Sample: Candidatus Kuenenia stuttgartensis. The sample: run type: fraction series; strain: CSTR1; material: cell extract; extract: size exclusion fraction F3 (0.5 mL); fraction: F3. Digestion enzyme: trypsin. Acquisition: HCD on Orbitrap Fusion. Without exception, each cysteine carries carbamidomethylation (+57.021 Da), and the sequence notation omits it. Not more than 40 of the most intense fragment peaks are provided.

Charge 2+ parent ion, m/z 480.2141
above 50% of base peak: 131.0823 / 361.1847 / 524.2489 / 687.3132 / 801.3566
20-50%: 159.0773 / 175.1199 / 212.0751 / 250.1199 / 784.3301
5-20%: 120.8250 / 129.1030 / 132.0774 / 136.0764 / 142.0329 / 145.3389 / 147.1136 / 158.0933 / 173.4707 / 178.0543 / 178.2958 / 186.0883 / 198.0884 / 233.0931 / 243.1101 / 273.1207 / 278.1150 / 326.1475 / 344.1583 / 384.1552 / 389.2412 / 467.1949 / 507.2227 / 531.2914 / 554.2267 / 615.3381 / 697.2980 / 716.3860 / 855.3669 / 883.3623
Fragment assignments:
801.36	y6
524.25	y4
131.08	a2
687.31	y5
361.18	y3
159.08	b2
784.33	y6-NH3
250.12	int NY-CO
175.12	y1
273.12	b3
136.08	immonium Y
384.16	int YYG
344.16	y5++
507.22	y4-NH3
855.37	y7-NH3
278.12	int NY
186.09	int AN
158.09	y1-NH3
Leading candidate: SANYYGER (confidence 99%)
Modified residues: none; Calculated mass: 958.4145 Da; Precursor error: -0.8 ppm; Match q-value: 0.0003; Measured neutral mass: 958.414 Da